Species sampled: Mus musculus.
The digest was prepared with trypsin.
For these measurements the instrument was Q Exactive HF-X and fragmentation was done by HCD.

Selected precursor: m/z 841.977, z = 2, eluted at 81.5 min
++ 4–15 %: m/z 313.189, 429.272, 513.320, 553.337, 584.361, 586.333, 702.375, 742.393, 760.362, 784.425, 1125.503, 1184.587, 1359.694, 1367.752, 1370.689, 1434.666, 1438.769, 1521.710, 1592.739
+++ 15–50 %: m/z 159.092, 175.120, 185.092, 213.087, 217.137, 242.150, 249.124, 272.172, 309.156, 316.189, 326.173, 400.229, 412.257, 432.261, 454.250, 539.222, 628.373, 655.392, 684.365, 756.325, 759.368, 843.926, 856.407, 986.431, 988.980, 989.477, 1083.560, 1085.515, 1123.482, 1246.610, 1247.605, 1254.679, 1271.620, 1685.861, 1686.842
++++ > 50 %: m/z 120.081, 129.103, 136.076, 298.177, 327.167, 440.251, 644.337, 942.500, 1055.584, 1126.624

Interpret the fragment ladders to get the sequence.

The precursor m/z of 841.977 at charge 2+ translates to a neutral mass of 1681.939 Da.

From a start of water plus a proton (19.018), the y ions read from the C-terminal end:
y1 175.120: +156.102 = R
y2 272.172: +97.052 = P
y3 400.229: +128.057 = Q
y4 513.320: +113.091 = L/I
y5 584.361: +71.041 = A
y6 655.392: +71.031 = A
y7 784.425: +129.033 = E
y9 942.500: +158.075 = tentatively A + S, or G + T, order unknown
y10 1055.584: +113.084 = L/I
y11 1126.624: +71.040 = A
y12 1254.679: +128.055 = Q
y13 1367.752: +113.073 = L/I
The whole peptide (MH+) lies 315.19 above the last y ion, matching a gap, left open

b ladder from the N-terminus, baseline proton = 1.007:
b? 316.189: +315.182 = a gap, left open
b? 429.272: +113.083 = L/I
b? 628.373: +199.101 = tentatively A + Q, order unknown

The steps fix [315.182 Da]LQAL[158.075 Da]EAALQPR, where a mass stands for residues that they leave open. I and L are not distinguished.

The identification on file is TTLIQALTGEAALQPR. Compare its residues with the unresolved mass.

315.182 = TTL (calculated 315.179)
158.075 = TG (calculated 158.069)
Calculated mass 1681.936 Da; observed 1681.939 Da.

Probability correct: 0.99
Ion assignments:
175.120  y1
272.172  y2
400.229  y3
513.320  y4
584.361  y5
655.392  y6
784.425  y7
942.500  y9
1055.584  y10
1126.624  y11
1254.679  y12
1367.752  y13
316.189  b3
429.272  b4
628.373  b6
185.092  b2-H2O
298.177  b3-H2O
313.189  internal IQA
Apparently also in the isolation window: YLQSNSSSHTRPFSAIAELLDNAVDPDVSAR, 4+, precursor 840.92. Ions: y6 644.337, y7 759.368, y12 1271.620, b14 1592.739